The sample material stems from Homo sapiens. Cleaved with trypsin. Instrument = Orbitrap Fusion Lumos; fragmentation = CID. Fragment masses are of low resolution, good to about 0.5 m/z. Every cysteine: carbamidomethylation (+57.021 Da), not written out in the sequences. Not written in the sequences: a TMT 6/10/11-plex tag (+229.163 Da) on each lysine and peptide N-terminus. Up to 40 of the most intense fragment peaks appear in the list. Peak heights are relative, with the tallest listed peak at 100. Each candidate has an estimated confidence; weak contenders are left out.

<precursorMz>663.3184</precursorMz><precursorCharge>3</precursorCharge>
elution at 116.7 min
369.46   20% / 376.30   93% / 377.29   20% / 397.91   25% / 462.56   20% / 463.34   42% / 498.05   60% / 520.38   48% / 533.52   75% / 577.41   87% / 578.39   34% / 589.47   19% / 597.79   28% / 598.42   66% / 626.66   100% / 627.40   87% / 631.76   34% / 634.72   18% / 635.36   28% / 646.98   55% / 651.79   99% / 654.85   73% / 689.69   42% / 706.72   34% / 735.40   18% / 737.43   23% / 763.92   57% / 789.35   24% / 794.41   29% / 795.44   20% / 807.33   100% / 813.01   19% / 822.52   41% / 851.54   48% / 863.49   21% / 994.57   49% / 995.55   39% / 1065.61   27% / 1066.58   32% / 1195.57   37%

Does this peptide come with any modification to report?
No modification to report.

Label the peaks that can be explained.
y1 +K = 376.30, y2 +S = 463.34, y3 +G = 520.38, y4 +G = 577.41, y5 +C = 737.43, y5^2 = 369.46, y6 +G = 794.41, y6^2 = 397.91, y7^2 +E = 462.56, y8 +A = 994.57, y8^2 = 498.05, b5 = 863.49, b7 +MA = 1065.61, b7^2 = 533.52, b8^2 +E = 597.79, b9^2 +G = 626.66, b10^2 +C = 706.72, b13^2 +GGS = 807.33, y1+i = 377.29, y4+i = 578.39, y8+i = 995.55

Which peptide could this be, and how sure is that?
WADNFMAEGCGGSK, 99%

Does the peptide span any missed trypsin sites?
Count: 0.

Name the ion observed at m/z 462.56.
The ion observed at m/z 462.56 is y7^2. It represents the last 7 residues (EGCGGSK), charge 2+.